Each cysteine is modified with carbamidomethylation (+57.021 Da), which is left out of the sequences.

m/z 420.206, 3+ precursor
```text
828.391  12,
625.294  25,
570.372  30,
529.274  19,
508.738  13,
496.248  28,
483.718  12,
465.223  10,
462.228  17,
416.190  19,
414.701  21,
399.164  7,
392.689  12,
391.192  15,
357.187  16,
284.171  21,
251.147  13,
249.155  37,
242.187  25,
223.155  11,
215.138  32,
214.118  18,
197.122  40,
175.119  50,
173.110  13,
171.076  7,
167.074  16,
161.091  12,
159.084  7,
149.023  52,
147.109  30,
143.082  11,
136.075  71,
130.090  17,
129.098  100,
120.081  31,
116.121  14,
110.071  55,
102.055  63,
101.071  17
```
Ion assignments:
- 102.055: a1
- 110.071: immonium H
- 175.119: y1
- 215.138: a2
- 414.701: y7++
- 101.071: immonium Q
- 357.187: y6++
- 508.738: y9++
- 828.391: y7
- 465.223: y8++
Best hit: ELSTDSSQHVR 99%
Modified residues: none; Molecular formula: C50H83N17O21; Monoisotopic mass: 1257.5949 Da; Matched intensity: 28%; Bond coverage: 5 of 10; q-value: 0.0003; Measured neutral mass: 1257.596 Da

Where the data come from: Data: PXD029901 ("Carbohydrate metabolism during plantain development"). This one is from Musa AAB Group. For digestion, trypsin was used. The spectra were recorded on Q Exactive.